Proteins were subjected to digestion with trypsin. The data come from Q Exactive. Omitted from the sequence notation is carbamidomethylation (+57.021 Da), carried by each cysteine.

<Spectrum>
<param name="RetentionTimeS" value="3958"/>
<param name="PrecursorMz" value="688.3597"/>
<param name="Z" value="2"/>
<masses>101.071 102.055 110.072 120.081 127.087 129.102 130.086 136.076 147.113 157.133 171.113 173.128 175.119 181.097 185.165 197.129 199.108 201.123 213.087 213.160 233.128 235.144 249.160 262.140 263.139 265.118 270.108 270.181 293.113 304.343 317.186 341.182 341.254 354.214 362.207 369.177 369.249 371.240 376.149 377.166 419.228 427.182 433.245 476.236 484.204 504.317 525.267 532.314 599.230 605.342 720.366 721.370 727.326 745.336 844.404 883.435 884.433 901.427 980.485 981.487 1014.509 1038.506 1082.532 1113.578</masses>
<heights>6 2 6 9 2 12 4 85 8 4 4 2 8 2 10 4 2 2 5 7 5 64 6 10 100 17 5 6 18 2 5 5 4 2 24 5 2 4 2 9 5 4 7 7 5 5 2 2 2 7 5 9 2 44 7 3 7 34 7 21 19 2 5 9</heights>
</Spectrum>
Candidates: {"VYVLGVGPDVDDK": 0.99}
Mods: none; Mass error: +1.3 ppm; Share of listed intensity explained: 72%; Bond coverage: 9 of 12; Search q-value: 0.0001; Observed mass: 1374.705 Da; Order not shown by the fragments: V1-Y2, G7-D9
Ions assigned:
129.102 → y_1-H2O
130.086 → y_1-NH3
136.076 → Y immonium
147.113 → y_1
171.113 → internal-LG
185.165 → internal-VL-CO
213.087 → internal-PD
213.160 → internal-VL
235.144 → a_2
262.140 → y_2
263.139 → b_2
270.108 → internal-GPD
270.181 → internal-VLG
362.207 → b_3
369.177 → internal-VGPD
369.249 → internal-VLGV
377.166 → y_3
427.182 → internal-PDVD
433.245 → internal-YVLG
476.236 → y_4
504.317 → a_5
532.314 → b_5
727.326 → y_7-H2O
745.336 → y_7
844.404 → y_8
901.427 → y_9
1014.509 → y_10
1113.578 → y_11
Further peaks fit a co-eluting peptide: YETPYDSFPVR/2 at m/z 687.32, with y_1 175.119, b_2 293.113, y_3 371.240, y_5 605.342, y_6 720.366, y_7 883.435, y_8 980.485